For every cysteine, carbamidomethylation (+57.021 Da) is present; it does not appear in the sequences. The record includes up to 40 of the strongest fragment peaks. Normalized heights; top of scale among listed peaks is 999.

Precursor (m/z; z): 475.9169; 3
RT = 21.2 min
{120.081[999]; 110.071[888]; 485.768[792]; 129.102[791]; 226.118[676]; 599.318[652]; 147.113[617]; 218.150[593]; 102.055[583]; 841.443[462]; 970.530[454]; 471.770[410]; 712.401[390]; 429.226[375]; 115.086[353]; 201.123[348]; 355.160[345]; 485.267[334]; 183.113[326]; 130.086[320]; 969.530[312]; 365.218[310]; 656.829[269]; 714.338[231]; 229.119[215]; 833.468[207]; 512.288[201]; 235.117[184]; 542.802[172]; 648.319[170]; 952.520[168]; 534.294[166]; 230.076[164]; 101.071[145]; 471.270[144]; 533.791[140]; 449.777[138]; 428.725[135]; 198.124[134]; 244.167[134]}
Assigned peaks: 147.113 y_1, 218.150 y_2, 365.218 y_3, 183.113 y_3^2, 512.288 y_4, 599.318 y_5, 712.401 y_6, 841.443 y_7, 969.530 y_8, 656.829 y_11^2, 229.119 b_2, 714.338 b_6, 129.102 y_1-H2O, 130.086 y_1-NH3, 952.520 y_8-NH3, 648.319 y_11-NH3^2, 201.123 a_2, 230.076 internal DN, 102.055 imm E, 120.081 imm F
Match: LDNNKELSFFAK [0.99]
Molecular formula: C65H100N16O20 | Calculated mass: 1424.7300 Da | Mass error: -0.8 ppm | Bond coverage: 10 of 11 | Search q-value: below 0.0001 | Order not shown by the fragments: none

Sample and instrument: Peptides were generated by digestion with trypsin. Tandem mass spectra were obtained on Orbitrap Exploris 480.